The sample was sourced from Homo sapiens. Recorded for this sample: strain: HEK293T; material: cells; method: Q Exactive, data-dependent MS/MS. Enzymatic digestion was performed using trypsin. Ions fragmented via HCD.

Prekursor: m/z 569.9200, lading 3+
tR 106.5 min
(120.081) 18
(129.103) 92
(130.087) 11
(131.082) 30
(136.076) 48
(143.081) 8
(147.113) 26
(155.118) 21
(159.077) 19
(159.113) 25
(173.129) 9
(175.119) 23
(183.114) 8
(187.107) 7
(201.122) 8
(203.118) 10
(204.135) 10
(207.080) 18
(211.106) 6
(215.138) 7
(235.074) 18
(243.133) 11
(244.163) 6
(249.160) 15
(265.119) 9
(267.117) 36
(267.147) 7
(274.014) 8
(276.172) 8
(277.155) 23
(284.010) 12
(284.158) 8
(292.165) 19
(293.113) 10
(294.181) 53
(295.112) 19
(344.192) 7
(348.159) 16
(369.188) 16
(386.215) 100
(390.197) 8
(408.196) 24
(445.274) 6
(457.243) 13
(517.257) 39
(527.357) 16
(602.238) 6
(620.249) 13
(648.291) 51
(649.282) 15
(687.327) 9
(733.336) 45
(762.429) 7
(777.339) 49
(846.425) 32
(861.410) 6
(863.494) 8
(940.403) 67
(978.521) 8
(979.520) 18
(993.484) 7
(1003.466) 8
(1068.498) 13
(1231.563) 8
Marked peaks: Imm-Y = 136.076, y1+ = 175.119, a2+ = 207.080, b2+ = 235.074, b3+ = 348.159, y3-NH3+ = 369.188, y3+ = 386.215, y4+ = 517.257, y5+ = 648.291, y6+ = 777.339, y7+ = 940.403, y8+ = 1068.498, y9+ = 1231.563
Peptide: M[Oxidation]SIEYKYEMMPNR
Confidence: good, 90%
Modifications: oxidation on M1 | Elemental formula: C73H114N18O23S3 | Theoretical neutral mass: 1706.7466 Da | Mass error: -5.0 ppm | Explained intensity: 36% | Bond coverage: 10 of 12 | Taxon: Homo sapiens | Precursor neutral mass: 1706.738 Da | Order not fixed by the main ion series: M1-S2, P11-N12